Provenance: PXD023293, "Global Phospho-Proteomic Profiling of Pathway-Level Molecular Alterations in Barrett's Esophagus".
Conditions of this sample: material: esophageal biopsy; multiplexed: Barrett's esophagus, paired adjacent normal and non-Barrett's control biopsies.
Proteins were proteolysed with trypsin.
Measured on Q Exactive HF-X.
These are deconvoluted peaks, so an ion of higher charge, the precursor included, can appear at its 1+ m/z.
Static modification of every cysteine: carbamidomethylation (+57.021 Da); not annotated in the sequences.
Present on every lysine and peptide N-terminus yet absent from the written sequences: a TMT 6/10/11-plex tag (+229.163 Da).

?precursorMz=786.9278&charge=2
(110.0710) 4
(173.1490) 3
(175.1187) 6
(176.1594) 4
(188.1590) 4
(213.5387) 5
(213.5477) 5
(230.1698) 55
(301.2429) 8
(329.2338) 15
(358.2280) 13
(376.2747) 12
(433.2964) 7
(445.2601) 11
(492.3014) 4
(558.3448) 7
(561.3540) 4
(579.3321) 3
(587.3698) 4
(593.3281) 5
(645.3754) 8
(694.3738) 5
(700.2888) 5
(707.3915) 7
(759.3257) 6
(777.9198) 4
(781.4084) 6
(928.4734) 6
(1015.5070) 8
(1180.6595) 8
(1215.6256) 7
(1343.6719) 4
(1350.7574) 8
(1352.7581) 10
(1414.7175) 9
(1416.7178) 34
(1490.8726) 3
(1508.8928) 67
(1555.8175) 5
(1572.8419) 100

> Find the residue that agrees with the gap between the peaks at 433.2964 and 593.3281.
Gap: 160.0317 | Match: cysteine (C) with carbamidomethylation | Residue mass: 160.0306

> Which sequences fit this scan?
QSLSFSTCGK
Probability correct: 0.99

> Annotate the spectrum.
230.17  intact tag
358.23  b1
376.27  y1
433.30  y2
445.26  b2
558.34  b3
593.33  y3
645.38  b4
694.37  y4
777.92  parent-H2O 2+
781.41  y5
928.47  y6
1015.51  y7
1215.63  y9
1572.84  parent

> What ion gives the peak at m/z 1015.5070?
mz=1015.5070; ion=y7; description=the last 7 residues (SFSTCGK), charge 1+